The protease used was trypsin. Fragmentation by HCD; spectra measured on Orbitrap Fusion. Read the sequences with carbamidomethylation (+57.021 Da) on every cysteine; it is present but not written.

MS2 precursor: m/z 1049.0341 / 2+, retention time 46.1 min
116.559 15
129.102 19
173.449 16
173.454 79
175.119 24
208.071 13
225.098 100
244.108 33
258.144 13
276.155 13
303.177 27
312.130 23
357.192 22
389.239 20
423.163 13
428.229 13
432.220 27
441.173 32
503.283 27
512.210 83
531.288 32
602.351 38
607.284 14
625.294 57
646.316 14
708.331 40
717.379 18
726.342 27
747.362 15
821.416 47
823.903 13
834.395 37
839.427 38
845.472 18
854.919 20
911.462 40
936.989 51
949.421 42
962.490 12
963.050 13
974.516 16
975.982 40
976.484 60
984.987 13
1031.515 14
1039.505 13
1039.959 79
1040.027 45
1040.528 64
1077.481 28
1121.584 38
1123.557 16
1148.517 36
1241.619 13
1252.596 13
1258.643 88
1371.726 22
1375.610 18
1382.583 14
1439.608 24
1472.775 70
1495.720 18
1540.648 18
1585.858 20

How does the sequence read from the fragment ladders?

A precursor at m/z 1049.0341 with charge 2+ means a neutral mass of 2096.054 Da.

y ions read from the C-terminal end; the starting point is water plus a proton (19.018):
y2 276.155: +257.137 = a gap that fits E + K, or R + T (order open)
y3 389.239: +113.084 = L/I
y4 503.283: +114.044 = N
y5 602.351: +99.068 = V
y6 717.379: +115.028 = D
y7 845.472: +128.093 = K
y8 974.516: +129.044 = E
y9 1121.584: +147.068 = F
y10 1258.643: +137.059 = H
y11 1371.726: +113.083 = L/I
y12 1472.775: +101.049 = T
y13 1585.858: +113.083 = L/I
Subtract the last y ion from the whole peptide (MH+): 511.20 = a gap, not read here

b series read N-terminus first; origin at a proton (1.007):
b2 225.098: +224.091 = a gap that fits H + S (order open)
b3 312.130: +87.032 = S
b4 441.173: +129.043 = E
b5 512.210: +71.037 = A
b6 625.294: +113.084 = L/I
b7 726.342: +101.048 = T
b8 839.427: +113.085 = L/I
b9 976.484: +137.057 = H
b10 1123.557: +147.073 = F
b11 1252.596: +129.039 = E
b13 1495.720: +243.124 = a gap that fits D + K, or R + S (order open)

Reading, N- to C-terminus: <gap 224.091>SEALTLHFEKDVNL<gap 257.137> (unresolved stretches are given as masses). I and L are not distinguished.

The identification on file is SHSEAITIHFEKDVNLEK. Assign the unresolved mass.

Gap 224.091 -> SH (224.091)
Gap 257.137 -> EK (257.138)
The peptide's calculated mass is 2096.054 Da.

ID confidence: very high
What each peak is: 276.16 y2, 389.24 y3, 503.28 y4, 602.35 y5, 717.38 y6, 845.47 y7, 974.52 y8, 1121.58 y9, 1258.64 y10, 1371.73 y11, 1472.78 y12, 1585.86 y13, 936.99 y16 2+, 225.10 b2, 312.13 b3, 441.17 b4, 512.21 b5, 625.29 b6, 726.34 b7, 839.43 b8, 976.48 b9, 1123.56 b10, 1252.60 b11, 1495.72 b13, 854.92 b15 2+, 911.46 b16 2+, 975.98 b17 2+, 129.10 y1-H2O, 258.14 y2-H2O, 1241.62 y10-NH3, 423.16 b4-H2O, 607.28 b6-H2O, 708.33 b7-H2O, 821.42 b8-H2O, 1040.03 precursor-H2O 2+, 1040.53 precursor-NH3 2+